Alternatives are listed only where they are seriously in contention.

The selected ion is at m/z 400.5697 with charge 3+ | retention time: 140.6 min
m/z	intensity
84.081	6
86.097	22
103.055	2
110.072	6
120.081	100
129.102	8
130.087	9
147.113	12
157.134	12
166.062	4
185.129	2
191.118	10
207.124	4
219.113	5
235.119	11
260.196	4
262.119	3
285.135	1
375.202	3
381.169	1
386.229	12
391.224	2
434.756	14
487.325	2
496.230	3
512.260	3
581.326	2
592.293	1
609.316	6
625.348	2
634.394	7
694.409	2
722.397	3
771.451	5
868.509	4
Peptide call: FALPHFNLLK [99%]
PTMs: none
Protein: Protein kinase C-like 1 (tpa-1, P34722)
Protein positions: 370-379
Protein's organism: Caenorhabditis elegans
Observed mass: 1198.687 Da
Assigned peaks: 84.081 imm(K-NH3); 86.097 imm(L/I); 110.072 imm(H); 120.081 imm(F); 129.102 y1-H2O; 130.087 y1-NH3; 147.113 y1; 157.134 int(AL-CO); 185.129 int(AL); 191.118 a2; 207.124 int(PH-CO); 219.113 b2; 235.119 int(PH); 260.196 y2; 262.119 int(FN); 285.135 int(HF); 375.202 int(FNL); 386.229 y6 2+; 434.756 y7 2+; 487.325 y4; 496.230 int(PHFN); 512.260 int(HFNL); 609.316 int(PHFNL); 634.394 y5; 722.397 int(PHFNLL); 771.451 y6; 868.509 y7

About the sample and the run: Organisms in this study: Caenorhabditis elegans and Homo sapiens. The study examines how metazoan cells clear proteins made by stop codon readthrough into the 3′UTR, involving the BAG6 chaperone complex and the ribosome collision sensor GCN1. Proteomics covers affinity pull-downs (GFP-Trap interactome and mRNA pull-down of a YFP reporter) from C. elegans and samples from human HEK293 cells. The proteins had been digested by trypsin. MS2 spectra: HCD, acquired on Q Exactive HF.